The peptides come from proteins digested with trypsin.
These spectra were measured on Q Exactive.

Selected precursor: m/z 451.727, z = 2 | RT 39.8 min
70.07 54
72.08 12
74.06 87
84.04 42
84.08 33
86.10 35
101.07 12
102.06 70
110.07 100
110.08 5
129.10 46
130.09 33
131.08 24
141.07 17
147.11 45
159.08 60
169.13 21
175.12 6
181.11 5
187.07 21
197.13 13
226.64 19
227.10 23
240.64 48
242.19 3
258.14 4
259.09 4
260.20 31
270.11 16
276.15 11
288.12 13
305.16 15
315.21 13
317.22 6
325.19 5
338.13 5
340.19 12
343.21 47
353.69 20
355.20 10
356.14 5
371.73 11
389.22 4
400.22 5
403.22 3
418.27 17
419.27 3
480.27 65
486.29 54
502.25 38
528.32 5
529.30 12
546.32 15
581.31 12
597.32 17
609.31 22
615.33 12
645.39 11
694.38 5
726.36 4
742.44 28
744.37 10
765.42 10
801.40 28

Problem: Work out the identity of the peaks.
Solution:
147.11	y1 +K
260.20	y2 +L
486.29	y4 +PE
615.33	y5 +E
744.37	y6 +E
801.40	y7 +G
159.08	b2 +TG
288.12	b3 +E
129.10	y1-H2O
130.09	y1-NH3
242.19	y2-H2O
597.32	y5-H2O
726.36	y6-H2O
141.07	b2-H2O
270.11	b3-H2O
74.06	a1
131.08	a2
338.13	internal EEP-H2O
340.19	internal PEL
356.14	internal EEP
70.07	immonium P
84.04	immonium E-H2O
84.08	immonium K-NH3
86.10	immonium L/I
102.06	immonium E

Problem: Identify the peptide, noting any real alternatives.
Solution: TGEEPELK
Chance of being right: 0.99
Probable second peptide in the scan: RSVHEPVQTGLK (3+, m/z 450.92): y3 317.22, b3 343.21, b4 480.27, y5 546.32, b5 609.31, y6 645.39, y7 742.44